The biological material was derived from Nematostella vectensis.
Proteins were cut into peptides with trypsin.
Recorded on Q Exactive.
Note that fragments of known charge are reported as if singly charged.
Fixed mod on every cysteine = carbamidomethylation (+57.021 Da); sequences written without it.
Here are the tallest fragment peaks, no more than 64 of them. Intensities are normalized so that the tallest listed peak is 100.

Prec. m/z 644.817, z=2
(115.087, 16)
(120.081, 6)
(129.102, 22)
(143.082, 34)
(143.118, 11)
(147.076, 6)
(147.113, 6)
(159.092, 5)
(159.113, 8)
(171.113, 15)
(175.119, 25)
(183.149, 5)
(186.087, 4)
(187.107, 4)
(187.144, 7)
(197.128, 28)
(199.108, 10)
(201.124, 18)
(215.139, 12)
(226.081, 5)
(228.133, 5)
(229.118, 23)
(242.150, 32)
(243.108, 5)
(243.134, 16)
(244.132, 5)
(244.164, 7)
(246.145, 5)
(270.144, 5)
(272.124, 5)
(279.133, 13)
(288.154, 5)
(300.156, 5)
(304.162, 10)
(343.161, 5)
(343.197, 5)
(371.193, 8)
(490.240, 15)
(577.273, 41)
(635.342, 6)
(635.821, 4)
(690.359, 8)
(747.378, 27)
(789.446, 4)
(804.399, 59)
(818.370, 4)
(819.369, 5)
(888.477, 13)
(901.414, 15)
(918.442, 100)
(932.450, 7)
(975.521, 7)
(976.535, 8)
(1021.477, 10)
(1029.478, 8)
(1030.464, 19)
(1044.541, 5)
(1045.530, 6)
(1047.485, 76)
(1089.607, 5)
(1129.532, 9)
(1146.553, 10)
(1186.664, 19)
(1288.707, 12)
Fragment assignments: {"175.119": "y1 +R", "304.162": "y2 +E", "490.240": "y3 +W", "577.273": "y4 +S", "690.359": "y5 +L", "747.378": "y6 +G", "804.399": "y7 +G", "918.442": "y8 +N", "1047.485": "y9 +E", "1146.553": "y10 +V", "143.082": "b2 +AA", "242.150": "b3 +V", "371.193": "b4 +E", "901.414": "y8-NH3", "1029.478": "y9-H2O", "1030.464": "y9-NH3", "1129.532": "y10-NH3", "115.087": "a2", "343.197": "a4", "143.118": "int(AV-CO)", "171.113": "int(AV)", "201.124": "int(LS)", "228.133": "int(GGL)", "229.118": "int(VE)", "300.156": "int(AVE)", "343.161": "int(VEN)", "159.092": "Imm-W"}
Peptide: AAVENGGLSWER
Certainty: firm, 99%
Elemental formula: C55H85N17O19
Theoretical neutral mass: 1287.6208 Da
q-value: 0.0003